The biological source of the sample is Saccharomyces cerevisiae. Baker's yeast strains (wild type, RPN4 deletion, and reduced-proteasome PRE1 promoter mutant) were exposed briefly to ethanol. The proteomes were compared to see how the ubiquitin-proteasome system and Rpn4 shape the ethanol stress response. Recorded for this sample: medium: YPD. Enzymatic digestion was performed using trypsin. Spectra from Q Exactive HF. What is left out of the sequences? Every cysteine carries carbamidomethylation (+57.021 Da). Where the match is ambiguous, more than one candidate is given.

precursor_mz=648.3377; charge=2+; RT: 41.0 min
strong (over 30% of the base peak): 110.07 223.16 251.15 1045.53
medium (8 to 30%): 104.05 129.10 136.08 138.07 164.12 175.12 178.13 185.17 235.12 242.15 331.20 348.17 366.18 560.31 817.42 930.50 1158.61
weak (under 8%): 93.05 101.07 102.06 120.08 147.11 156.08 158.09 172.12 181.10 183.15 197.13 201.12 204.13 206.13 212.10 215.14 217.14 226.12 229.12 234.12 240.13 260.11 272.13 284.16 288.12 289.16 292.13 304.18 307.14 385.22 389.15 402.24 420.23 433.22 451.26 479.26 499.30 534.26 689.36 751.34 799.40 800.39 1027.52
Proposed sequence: HLDIQEGTLGGR
Conf.: 99%
Theoretical neutral mass: 1294.6630 Da
Error: -1.6 ppm
Source protein: Zinc finger chaperone ZPR1 (ZPR1, P53303)
Location: 375-386
Observed mass: 1294.661 Da
Labelled peaks:
ion	m/z
y1+	175.12
y3+	289.16
y4+	402.24
y6+	560.31
y7+	689.36
y8+	817.42
y9+	930.50
y10+	1045.53
y11+	1158.61
b2+	251.15
b3+	366.18
b4+	479.26
y1-NH3+	158.09
y3-NH3+	272.13
y4-NH3+	385.22
y8-H2O+	799.40
y8-NH3+	800.39
y10-H2O+	1027.52
b3-H2O+	348.17
a2+	223.16
a4+	451.26
internal-TL-H2O	197.13
internal-LD-CO	201.12
internal-TL	215.14
internal-LD	229.12
internal-IQ	242.15
internal-EGT	288.12
Q immonium	101.07
E immonium	102.06
H immonium	110.07